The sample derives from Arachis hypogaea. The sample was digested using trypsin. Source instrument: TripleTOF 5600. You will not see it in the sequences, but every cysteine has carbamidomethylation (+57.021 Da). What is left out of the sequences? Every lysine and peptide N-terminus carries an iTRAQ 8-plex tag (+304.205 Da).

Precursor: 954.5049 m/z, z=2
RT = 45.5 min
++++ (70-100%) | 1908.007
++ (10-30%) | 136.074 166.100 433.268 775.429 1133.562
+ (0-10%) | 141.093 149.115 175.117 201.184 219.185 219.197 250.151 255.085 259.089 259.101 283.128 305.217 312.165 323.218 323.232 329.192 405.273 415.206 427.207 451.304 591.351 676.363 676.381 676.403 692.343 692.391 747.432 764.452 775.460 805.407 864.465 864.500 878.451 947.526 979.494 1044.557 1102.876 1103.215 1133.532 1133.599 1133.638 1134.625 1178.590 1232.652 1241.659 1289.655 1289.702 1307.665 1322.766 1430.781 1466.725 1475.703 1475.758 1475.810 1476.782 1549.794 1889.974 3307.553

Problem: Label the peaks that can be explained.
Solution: 175.117 [y1], 329.192 [y3], 864.465 [y8], 979.494 [y9], 1133.562 [y11], 1232.652 [y12], 1289.655 [y13], 433.268 [b1], 676.363 [b3], 775.429 [b4], 1466.725 [b11], 312.165 [y3-NH3], 405.273 [a1], 591.351 [a2]

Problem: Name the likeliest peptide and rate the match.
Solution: QWGVPGDFFGALPGR
Confidence: 99%
Alternative assignments: none found

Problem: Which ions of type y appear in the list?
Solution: y1, y3, y8, y9, y11, y12 and y13.

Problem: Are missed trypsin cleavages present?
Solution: No, none.